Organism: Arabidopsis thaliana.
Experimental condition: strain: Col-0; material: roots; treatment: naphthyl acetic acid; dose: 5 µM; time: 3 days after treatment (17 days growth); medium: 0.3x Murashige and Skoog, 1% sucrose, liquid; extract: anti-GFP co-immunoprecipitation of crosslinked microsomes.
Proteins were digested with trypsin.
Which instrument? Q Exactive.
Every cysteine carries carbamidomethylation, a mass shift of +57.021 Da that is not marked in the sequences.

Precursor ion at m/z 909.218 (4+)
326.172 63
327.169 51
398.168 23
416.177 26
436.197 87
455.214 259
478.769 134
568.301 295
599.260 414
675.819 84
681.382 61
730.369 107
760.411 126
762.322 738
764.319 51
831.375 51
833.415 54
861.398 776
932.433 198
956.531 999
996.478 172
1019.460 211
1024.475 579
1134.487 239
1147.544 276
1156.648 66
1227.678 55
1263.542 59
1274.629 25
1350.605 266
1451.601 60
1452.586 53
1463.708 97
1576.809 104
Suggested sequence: RLGMGTNMYPSAALLGTDKDSNIASIPVEELIEK (confidence 0.90)
Explained intensity: 68%; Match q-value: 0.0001; Observed mass: 3632.843 Da; Stretches of unproven order: R1-N7, P10-A13, G16-N22, S25-I26, P27-V28, E29-K34
What each peak is:
mz,ion
326.172,PVE internal
327.169,PSAA internal
455.214,PVEE internal
478.769,y8++
568.301,PVEEL internal
675.819,b13++
681.382,PVEELI internal
730.369,b7
760.411,y6
833.415,a8
861.398,b8
956.531,y8
996.478,a9
1024.475,b9
1147.544,b22++
1156.648,y10
1227.678,y11
1274.629,b25-NH3++
1350.605,b13
1463.708,b14
1576.809,b15